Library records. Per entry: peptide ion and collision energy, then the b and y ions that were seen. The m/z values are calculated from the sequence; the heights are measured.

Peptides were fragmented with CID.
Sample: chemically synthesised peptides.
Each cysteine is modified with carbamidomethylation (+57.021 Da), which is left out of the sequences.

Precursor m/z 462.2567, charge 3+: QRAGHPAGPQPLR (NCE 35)
143.087 <7> = b2 2+
144.605 <1> = y2 2+
175.119 <39> = y1
178.606 <1> = b3 2+
193.132 <1> = y3 2+
207.116 <2> = b4 2+
257.161 <1> = y4 2+
275.646 <96> = b5 2+
285.167 <8> = b2
288.203 <10> = y2
305.687 <63> = y5 2+
324.172 <158> = b6 2+
334.198 <41> = y6 2+
356.204 <3> = b3
359.691 <289> = b7 2+
369.716 <9> = y7 2+
385.256 <123> = y3
388.202 <131> = b8 2+
413.226 <34> = b4
418.243 <942> = y8 2+
436.728 <11> = b9 2+
486.772 <16> = y9 2+
500.757 <87> = b10 2+
513.314 <19> = y4
515.283 <11> = y10 2+
549.284 <14> = b11 2+
550.284 <999> = b5
605.826 <76> = b12 2+
610.367 <200> = y5
628.852 <6> = y12 2+
647.337 <2> = b6
667.389 <634> = y6
718.374 <14> = b7
738.426 <118> = y7
775.396 <31> = b8
835.478 <66> = y8
872.449 <1> = b9
1000.507 <2> = b10
1097.560 <1> = b11

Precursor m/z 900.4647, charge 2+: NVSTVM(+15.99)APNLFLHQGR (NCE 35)
301.151 <14> = b3
360.199 <88> = y3
402.198 <12> = b4
497.258 <234> = y4
501.267 <19> = b5
541.299 <26> = y9 2+
576.817 <25> = y10 2+
610.342 <205> = y5
648.302 <25> = b6
650.335 <72> = y11 2+
699.869 <88> = y12 2+
719.339 <78> = b7
750.393 <145> = y13 2+
757.410 <167> = y6
784.898 <64> = b14 2+
793.909 <544> = y14 2+
813.409 <25> = b15 2+
816.392 <12> = b8
843.443 <63> = y15 2+
870.494 <136> = y7
930.435 <13> = b9
984.537 <31> = y8
1043.519 <35> = b10
1081.590 <999> = y9
1152.627 <490> = y10
1190.587 <54> = b11
1299.663 <484> = y11
1303.672 <49> = b12
1398.731 <79> = y12
1440.730 <96> = b13
1499.779 <46> = y13
1568.789 <76> = b14
1586.811 <59> = y14
1625.810 <14> = b15
1685.879 <1> = y15

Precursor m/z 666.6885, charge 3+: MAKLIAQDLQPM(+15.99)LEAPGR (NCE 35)
203.085 <2> = b2
232.140 <4> = y2
265.140 <2> = y5 2+
279.178 <2> = b5 2+
321.682 <2> = y6 2+
329.193 <106> = y3
331.180 <19> = b3
378.725 <5> = b7 2+
395.200 <12> = y7 2+
400.230 <117> = y4
436.239 <41> = b8 2+
443.726 <999> = y8 2+
444.264 <430> = b4
492.781 <83> = b9 2+
507.755 <73> = y9 2+
529.273 <110> = y5
556.810 <226> = b10 2+
557.348 <284> = b5
564.298 <48> = y10 2+
605.337 <44> = b11 2+
621.811 <76> = y11 2+
628.385 <88> = b6
642.357 <156> = y6
685.840 <34> = y12 2+
721.359 <135> = y13 2+
735.396 <73> = b13 2+
756.444 <123> = b7
777.901 <50> = y14 2+
789.392 <54> = y7
799.918 <68> = b14 2+
834.443 <36> = y15 2+
835.436 <120> = b15 2+
871.471 <103> = b8
886.445 <700> = y8
898.490 <26> = y16 2+
912.473 <25> = b17 2+
934.009 <21> = y17 2+
984.555 <100> = b9
1014.504 <47> = y9
1112.613 <458> = b10
1127.588 <2> = y10
1209.666 <2> = b11
1242.615 <10> = y11
1356.701 <2> = b12

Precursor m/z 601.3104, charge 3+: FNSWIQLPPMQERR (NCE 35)
175.119 <19> = y1
230.635 <21> = y3 2+
262.119 <154> = b2
331.220 <85> = y2
349.151 <49> = b3
360.185 <137> = y5 2+
408.711 <57> = y6 2+
457.237 <331> = y7 2+
460.263 <22> = y3
513.779 <89> = y8 2+
535.230 <96> = b4
577.809 <523> = y9 2+
588.321 <51> = y4
634.351 <620> = y10 2+
648.314 <37> = b5
719.362 <36> = y5
727.390 <480> = y11 2+
770.906 <999> = y12 2+
776.373 <62> = b6
814.406 <53> = b13 2+
816.414 <81> = y6
827.928 <86> = y13 2+
889.457 <44> = b7
913.467 <27> = y7
986.509 <31> = b8
1026.551 <13> = y8
1083.562 <3> = b9
1214.603 <1> = b10
1267.694 <1> = y10
1453.773 <3> = y11
1471.704 <2> = b12

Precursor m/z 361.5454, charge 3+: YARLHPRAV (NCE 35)
118.086 <9> = y1
173.116 <1> = y3 2+
189.123 <11> = y2
196.108 <2> = b3 2+
221.642 <392> = y4 2+
235.108 <16> = b2
252.650 <2> = b4 2+
290.172 <13> = y5 2+
321.180 <924> = b5 2+
345.224 <39> = y3
346.714 <42> = y6 2+
369.706 <1> = b6 2+
391.209 <12> = b3
424.764 <94> = y7 2+
442.277 <999> = y4
447.756 <8> = b7 2+
460.283 <246> = y8 2+
483.275 <17> = b8 2+
504.293 <19> = b4
579.336 <3> = y5
641.352 <143> = b5
692.420 <2> = y6
738.405 <1> = b6

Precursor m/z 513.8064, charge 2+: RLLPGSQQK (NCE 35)
147.113 <30> = y1
269.179 <12> = b5 2+
270.192 <73> = b2
274.145 <3> = y5 2+
275.171 <87> = y2
312.695 <40> = b6 2+
322.672 <6> = y6 2+
376.724 <28> = b7 2+
383.277 <999> = b3
403.230 <9> = y3
435.756 <5> = y8 2+
440.754 <36> = b8 2+
480.329 <44> = b4
490.262 <33> = y4
537.351 <114> = b5
547.283 <37> = y5
624.383 <176> = b6
644.336 <584> = y6
752.441 <461> = b7
757.420 <47> = y7
870.504 <49> = y8
880.500 <359> = b8

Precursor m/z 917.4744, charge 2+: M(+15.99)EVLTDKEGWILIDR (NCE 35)
277.085 <53> = b2
290.146 <56> = y2
376.154 <347> = b3
403.230 <128> = y3
417.207 <16> = b7 2+
436.753 <13> = y7 2+
489.238 <121> = b4
501.274 <11> = y8 2+
510.239 <20> = b9 2+
516.314 <325> = y4
565.322 <28> = y9 2+
590.285 <47> = b5
603.279 <26> = b10 2+
629.398 <296> = y5
673.359 <201> = y11 2+
705.312 <225> = b6
716.363 <76> = b12 2+
729.901 <326> = y12 2+
779.435 <999> = y13 2+
815.477 <190> = y6
830.419 <99> = b14 2+
833.407 <130> = b7
843.957 <143> = y14 2+
872.499 <981> = y7
962.450 <229> = b8
1001.541 <687> = y8
1019.471 <48> = b9
1129.636 <873> = y9
1205.551 <160> = b10
1244.663 <503> = y10
1318.635 <165> = b11
1345.711 <649> = y11
1431.719 <81> = b12
1458.795 <409> = y12
1544.803 <86> = b13
1557.864 <59> = y13
1659.830 <245> = b14

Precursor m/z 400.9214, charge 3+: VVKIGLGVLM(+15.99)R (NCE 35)
161.581 <1> = y2 2+
175.119 <11> = y1
199.144 <111> = b2
218.123 <62> = y3 2+
267.657 <37> = y4 2+
296.168 <52> = y5 2+
305.718 <29> = b6 2+
322.154 <67> = y2
327.239 <17> = b3
334.229 <14> = b7 2+
352.710 <11> = y6 2+
383.763 <119> = b8 2+
435.238 <300> = y3
437.763 <30> = y8 2+
440.305 <26> = b9 2+
440.323 <26> = b4
497.345 <8> = b5
501.810 <999> = y9 2+
513.823 <5> = b10 2+
534.307 <31> = y4
551.344 <294> = y10 2+
591.328 <51> = y5
610.429 <48> = b6
667.450 <77> = b7
704.412 <1> = y6
761.434 <4> = y7
766.519 <31> = b8
874.518 <7> = y8
879.603 <1> = b9